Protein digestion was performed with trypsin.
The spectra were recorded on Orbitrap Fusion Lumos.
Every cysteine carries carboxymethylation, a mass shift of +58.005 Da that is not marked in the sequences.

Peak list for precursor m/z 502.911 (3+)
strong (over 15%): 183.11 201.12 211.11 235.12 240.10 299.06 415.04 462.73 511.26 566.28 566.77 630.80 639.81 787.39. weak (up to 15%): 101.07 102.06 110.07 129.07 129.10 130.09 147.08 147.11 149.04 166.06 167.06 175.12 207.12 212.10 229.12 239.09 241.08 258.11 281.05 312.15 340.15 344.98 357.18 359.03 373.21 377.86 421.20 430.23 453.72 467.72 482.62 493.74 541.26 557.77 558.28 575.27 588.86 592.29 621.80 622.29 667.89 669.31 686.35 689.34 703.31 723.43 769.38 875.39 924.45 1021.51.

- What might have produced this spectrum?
  EVEQPHTQQGPEK
Confidence: 99%

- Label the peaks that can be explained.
  101.07: imm Q, 102.06: a1+, 110.07: imm H, 129.10: y1-H2O+, 130.09: y1-NH3+, 147.11: y1+, 201.12: a2+, 207.12: PH-CO internal, 211.11: b2-H2O+, 229.12: b2+, 235.12: PH internal, 240.10: EQ-H2O internal, 258.11: EQ internal, 340.15: b3-H2O+, 357.18: VEQ internal, 373.21: y3+, 430.23: y4+, 453.72: y8-H2O++, 462.73: y8++, 511.26: y9++, 541.26: y5-NH3+, 566.28: y10-H2O++, 566.77: y10-NH3++, 592.29: PHTQQ internal, 630.80: y11-H2O++, 639.81: y11++, 669.31: y6-NH3+, 686.35: y6+, 689.34: y12++, 769.38: y7-H2O+, 787.39: y7+, 924.45: y8+, 1021.51: y9+

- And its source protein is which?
  Leucine-rich repeat-containing protein 37A (LRRC37A, A6NMS7), residues 1213 to 1225; number of other genes with the same peptide: 1.

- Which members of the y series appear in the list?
  y1, y3, y4, y6, y7, y8, y9, y11 and y12.